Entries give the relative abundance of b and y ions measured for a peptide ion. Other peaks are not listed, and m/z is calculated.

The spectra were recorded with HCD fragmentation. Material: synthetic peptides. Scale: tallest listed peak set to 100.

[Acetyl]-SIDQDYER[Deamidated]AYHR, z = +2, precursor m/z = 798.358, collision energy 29
    [175.119, 46] (y1)
    [243.134, 27] (b2)
    [312.178, 59] (y2)
    [358.161, 46] (b3)
    [475.241, 64] (y3)
    [546.278, 100] (y4)
    [601.246, 44] (b5)
    [619.781, 12] (y9++)
    [677.295, 38] (y10++)
    [703.363, 30] (y5)
    [764.310, 29] (b6)
    [832.406, 42] (y6)
    [995.469, 54] (y7)
    [1110.496, 49] (y8)
    [1238.555, 10] (y9)
    [1353.582, 15] (y10)

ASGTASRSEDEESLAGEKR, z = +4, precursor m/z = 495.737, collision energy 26
    [159.076, 15] (b2)
    [280.661, 3] (y5++)
    [303.214, 4] (y2)
    [317.146, 1] (b4)
    [337.203, 3] (y6++)
    [380.719, 4] (y7++)
    [445.241, 2] (y8++)
    [489.278, 10] (y4)
    [509.762, 3] (y9++)
    [531.589, 6] (y14+++)
    [555.268, 17] (y15+++)
    [560.315, 13] (y5)
    [567.275, 2] (y10++)
    [588.950, 13] (y16+++)
    [602.610, 6] (b18+++)
    [607.957, 100] (y17+++)
    [636.968, 53] (y18+++)
    [673.399, 3] (y6)
    [760.431, 3] (y7)
    [832.398, 1] (y15++)

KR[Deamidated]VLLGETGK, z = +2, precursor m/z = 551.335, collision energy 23
    [147.113, 13] (y1)
    [204.134, 12] (y2)
    [286.187, 10] (b2)
    [305.182, 31] (y3)
    [385.256, 9] (b3)
    [487.287, 14] (y9++)
    [491.246, 32] (y5)
    [498.340, 3] (b4)
    [604.330, 19] (y6)
    [611.424, 8] (b5)
    [717.414, 36] (y7)
    [797.488, 15] (b7)
    [816.483, 100] (y8)
    [898.536, 7] (b8)
    [955.557, 7] (b9)
    [973.568, 55] (y9)

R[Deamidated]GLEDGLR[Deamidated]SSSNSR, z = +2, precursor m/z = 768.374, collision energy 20
    [175.119, 5] (y1)
    [215.114, 4] (b2)
    [262.151, 14] (y2)
    [328.198, 15] (b3)
    [376.194, 8] (y3)
    [457.241, 18] (b4)
    [463.226, 18] (y4)
    [550.258, 35] (y5)
    [572.267, 25] (b5)
    [604.779, 9] (y11++)
    [637.290, 100] (y6)
    [661.321, 10] (y12++)
    [689.831, 17] (y13++)
    [742.373, 26] (b7)
    [794.375, 54] (y7)
    [899.458, 16] (b8)
    [907.459, 9] (y8)
    [964.481, 50] (y9)
    [986.490, 3] (b9)
    [1073.522, 3] (b10)
    [1079.508, 36] (y10)
    [1208.550, 17] (y11)

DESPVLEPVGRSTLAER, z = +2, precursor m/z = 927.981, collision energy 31
    [175.119, 18] (y1)
    [245.077, 2] (b2)
    [332.109, 2] (b3)
    [375.199, 1] (y3)
    [429.162, 2] (b4)
    [488.283, 1] (y4)
    [528.230, 5] (b5)
    [543.307, 32] (y10++)
    [607.828, 2] (y11++)
    [641.314, 3] (b6)
    [664.370, 2] (y12++)
    [676.362, 3] (y6)
    [762.431, 9] (y14++)
    [770.357, 5] (b7)
    [805.947, 49] (y15++)
    [870.468, 100] (y16++)
    [889.485, 1] (y8)
    [1085.606, 4] (y10)
    [1179.600, 2] (b11)
    [1680.844, 6] (b16)

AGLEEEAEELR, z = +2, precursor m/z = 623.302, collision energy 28
    [175.119, 10] (y1)
    [242.150, 35] (b3)
    [288.203, 20] (y2)
    [371.193, 8] (b4)
    [417.246, 20] (y3)
    [500.235, 9] (b5)
    [502.730, 6] (y8++)
    [546.288, 33] (y4)
    [617.325, 54] (y5)
    [746.368, 61] (y6)
    [875.411, 100] (y7)
    [1004.453, 79] (y8)
    [1174.559, 7] (y10)

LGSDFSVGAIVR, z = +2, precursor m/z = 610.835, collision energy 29
    [171.113, 18] (b2)
    [175.119, 9] (y1)
    [258.145, 7] (b3)
    [274.187, 6] (y2)
    [373.172, 22] (b4)
    [387.271, 8] (y3)
    [458.309, 8] (y4)
    [515.330, 100] (y5)
    [520.240, 6] (b5)
    [614.398, 41] (y6)
    [701.430, 92] (y7)
    [848.499, 48] (y8)
    [963.526, 24] (y9)
    [1050.558, 22] (y10)
    [1107.579, 23] (y11)

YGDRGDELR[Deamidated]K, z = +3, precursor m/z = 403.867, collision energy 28
    [147.113, 82] (y1)
    [221.092, 6] (b2)
    [304.198, 6] (y2)
    [397.159, 2] (b7++)
    [417.282, 3] (y3)
    [437.741, 6] (y7++)
    [495.254, 14] (y8++)
    [523.765, 100] (y9++)
    [546.325, 3] (y4)
    [664.269, 3] (b6)
    [718.373, 1] (y6)
    [793.311, 15] (b7)
    [906.395, 9] (b8)

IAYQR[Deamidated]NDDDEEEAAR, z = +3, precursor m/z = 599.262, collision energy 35
    [175.119, 18] (y1)
    [185.128, 14] (b2)
    [246.156, 3] (y2)
    [317.193, 15] (y3)
    [446.236, 24] (y4)
    [575.278, 24] (y5)
    [660.769, 3] (y11++)
    [704.321, 13] (y6)
    [724.798, 11] (y12++)
    [806.330, 78] (y13++)
    [819.348, 15] (y7)
    [841.848, 100] (y14++)
    [934.375, 5] (y8)
    [1049.402, 5] (y9)
    [1092.459, 13] (b9)

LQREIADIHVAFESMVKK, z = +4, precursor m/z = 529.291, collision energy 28
    [147.113, 13] (y1)
    [242.150, 8] (b2)
    [296.678, 62] (y5++)
    [374.276, 41] (y3)
    [392.546, 38] (y10+++)
    [430.241, 60] (y11+++)
    [470.252, 10] (y8++)
    [505.317, 30] (y4)
    [519.786, 16] (y9++)
    [529.957, 12] (y14+++)
    [538.796, 51] (b9++)
    [588.330, 62] (b10++)
    [592.349, 66] (y5)
    [623.849, 100] (b11++)
    [644.858, 27] (y11++)
    [667.691, 59] (y17+++)
    [697.383, 55] (b12++)
    [702.371, 30] (y12++)
    [721.391, 15] (y6)
    [737.890, 29] (y13++)
    [761.904, 65] (b13++)
    [805.420, 13] (b14++)
    [826.442, 81] (b7)
    [939.497, 39] (y8)